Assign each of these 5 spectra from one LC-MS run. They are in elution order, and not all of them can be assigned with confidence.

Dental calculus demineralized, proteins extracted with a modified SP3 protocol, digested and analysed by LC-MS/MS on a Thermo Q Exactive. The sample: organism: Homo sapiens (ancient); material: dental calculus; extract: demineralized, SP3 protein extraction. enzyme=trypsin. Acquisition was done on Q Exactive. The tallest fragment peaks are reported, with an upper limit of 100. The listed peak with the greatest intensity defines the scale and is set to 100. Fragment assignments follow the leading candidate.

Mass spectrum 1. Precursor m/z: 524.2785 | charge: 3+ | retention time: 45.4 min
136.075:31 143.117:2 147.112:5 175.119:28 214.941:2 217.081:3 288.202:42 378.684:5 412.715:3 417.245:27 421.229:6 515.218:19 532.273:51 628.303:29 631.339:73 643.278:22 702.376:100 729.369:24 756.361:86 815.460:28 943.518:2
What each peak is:
175.12	y1
288.20	y2
378.68	b6++
417.25	y3
515.22	internal N(deam)RQN(deam)
532.27	y4
628.30	b5
631.34	y5
702.38	y6
729.37	y12++
756.36	b6
815.46	y7
943.52	y8
Possible peptides:
- LN(deam)RQN(deam)QIAVDEIR 40%
- LNRQ(deam)N(deam)QIAVDEIR 30%
- LN(deam)RQ(deam)NQIAVDEIR 25%
Too few site-determining ions to place the modification firmly.

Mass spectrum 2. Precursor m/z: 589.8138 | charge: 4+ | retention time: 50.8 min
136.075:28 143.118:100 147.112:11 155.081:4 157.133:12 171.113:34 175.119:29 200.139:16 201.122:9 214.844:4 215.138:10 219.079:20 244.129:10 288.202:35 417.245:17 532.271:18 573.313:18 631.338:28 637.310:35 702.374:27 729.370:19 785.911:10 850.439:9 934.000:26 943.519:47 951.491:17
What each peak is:
143.12	a2
171.11	b2
175.12	y1
200.14	internal AK
219.08	internal M(ox)A
288.20	y2
417.25	y3
532.27	y4
631.34	y5
702.37	y6
729.37	y12++
785.91	y13++
934.00	y16++
943.52	y8
Possible peptides:
- GLM(ox)ATPAKLN(deam)RQN(deam)QIAVDEIR 25%
- GLM(ox)ATPAKLNRQN(deam)Q(deam)IAVDEIR 15%
- GLM(ox)ATPAKLN(deam)RQNQ(deam)IAVDEIR 15%
- GLM(ox)ATPAKLNRQ(deam)N(deam)QIAVDEIR 15%
Too few site-determining ions to place the modification firmly.

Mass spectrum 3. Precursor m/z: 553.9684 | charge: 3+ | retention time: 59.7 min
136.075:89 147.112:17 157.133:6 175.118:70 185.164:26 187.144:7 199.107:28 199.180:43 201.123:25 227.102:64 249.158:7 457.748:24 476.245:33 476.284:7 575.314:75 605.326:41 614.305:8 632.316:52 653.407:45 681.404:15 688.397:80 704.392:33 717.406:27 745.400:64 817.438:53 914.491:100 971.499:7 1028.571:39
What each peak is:
175.12	y1
457.75	b10++
817.44	y9
914.49	b10
971.50	b11
Possible peptides:
- SGKFVIGGPAGDAGLTGR 40%
- SNGRATVLGDGTLEIR picked at isotope +1 15%
Another sequence also explains some of the peaks.

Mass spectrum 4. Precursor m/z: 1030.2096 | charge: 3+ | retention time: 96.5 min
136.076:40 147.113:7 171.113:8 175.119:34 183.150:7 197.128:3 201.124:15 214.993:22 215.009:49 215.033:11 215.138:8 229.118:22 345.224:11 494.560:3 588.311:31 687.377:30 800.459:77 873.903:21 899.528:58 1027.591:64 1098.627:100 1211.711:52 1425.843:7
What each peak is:
171.11	internal VA
175.12	y1
197.13	internal TL-H2O
201.12	a2
215.14	internal TL
229.12	b2
345.22	y3
588.31	y5
687.38	y6
800.46	y7
873.90	b18-NH3++
899.53	y8
1027.59	y9
1098.63	y10
1211.71	y11
1425.84	y13
Possible peptides:
- EVATKTNDTVGDGTTTATLLAQVIVNEGLR picked at isotope +1 65%
- EVATKTN(deam)DTVGDGTTTATLLAQVIVNEGLR 25%
The 1 Da shift has two readings: isotope or deamidation.

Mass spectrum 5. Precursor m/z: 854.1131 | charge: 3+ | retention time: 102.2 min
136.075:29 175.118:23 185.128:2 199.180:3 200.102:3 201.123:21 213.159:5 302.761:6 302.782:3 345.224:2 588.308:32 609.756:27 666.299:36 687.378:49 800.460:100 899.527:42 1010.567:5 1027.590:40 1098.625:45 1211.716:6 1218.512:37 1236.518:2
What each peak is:
175.12	y1
185.13	internal LA
200.10	internal AQ
201.12	internal TV
213.16	internal VI
345.22	y3
588.31	y5
687.38	y6
800.46	y7
899.53	y8
1010.57	y9-NH3
1027.59	y9
1098.63	y10
1211.72	y11
1218.51	b13-H2O
1236.52	b13
Possible peptides:
- TN(deam)DTVGDGTTTATLLAQVIVNEGLR 60%
- TNDTVGDGTTTATLLAQVIVNEGLR picked at isotope +1 30%
The 1 Da shift has two readings: isotope or deamidation.